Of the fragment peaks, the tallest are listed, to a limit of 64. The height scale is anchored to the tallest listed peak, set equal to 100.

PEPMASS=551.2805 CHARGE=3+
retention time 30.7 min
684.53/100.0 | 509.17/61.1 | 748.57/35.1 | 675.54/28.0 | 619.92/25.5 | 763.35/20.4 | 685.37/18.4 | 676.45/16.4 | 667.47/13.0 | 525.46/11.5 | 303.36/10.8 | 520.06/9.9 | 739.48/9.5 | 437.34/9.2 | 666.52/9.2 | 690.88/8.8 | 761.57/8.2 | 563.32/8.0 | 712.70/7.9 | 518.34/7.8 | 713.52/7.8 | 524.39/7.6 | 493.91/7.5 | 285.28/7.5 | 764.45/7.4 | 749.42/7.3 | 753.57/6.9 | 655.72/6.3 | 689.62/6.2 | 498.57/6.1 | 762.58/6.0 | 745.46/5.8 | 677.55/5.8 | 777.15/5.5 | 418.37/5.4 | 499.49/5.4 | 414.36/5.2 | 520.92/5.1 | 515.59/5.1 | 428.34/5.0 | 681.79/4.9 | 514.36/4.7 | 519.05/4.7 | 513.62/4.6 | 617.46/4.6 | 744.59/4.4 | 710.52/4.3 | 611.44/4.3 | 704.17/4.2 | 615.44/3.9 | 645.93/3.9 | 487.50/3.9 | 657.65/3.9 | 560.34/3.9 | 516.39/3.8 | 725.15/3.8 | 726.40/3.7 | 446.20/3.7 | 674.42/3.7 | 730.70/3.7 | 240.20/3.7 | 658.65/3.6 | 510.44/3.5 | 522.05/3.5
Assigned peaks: 303.36: y2, 418.37: y3, 676.45: y5, 763.35: y6, 520.06: y8++, 563.32: y9++, 619.92: y10++, 684.53: y11++, 748.57: y12++, 414.36: b3, 761.57: b6, 739.48: y12-H2O++, 510.44: b4-NH3, 666.52: b11-H2O++, 675.54: b11++ or y11-H2O++, 677.55: y5 isotope, 764.45: y6 isotope
Plausible peptides:
  (cam)-VKELSFQSEEDRK | likely

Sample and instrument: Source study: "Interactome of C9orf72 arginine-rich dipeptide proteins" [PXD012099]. The material is from Drosophila melanogaster. Protease: trypsin. The peptide ions were fragmented by CID; the mass spectrometer was LTQ Orbitrap Velos. Expect fragment mass errors of up to 0.5 m/z.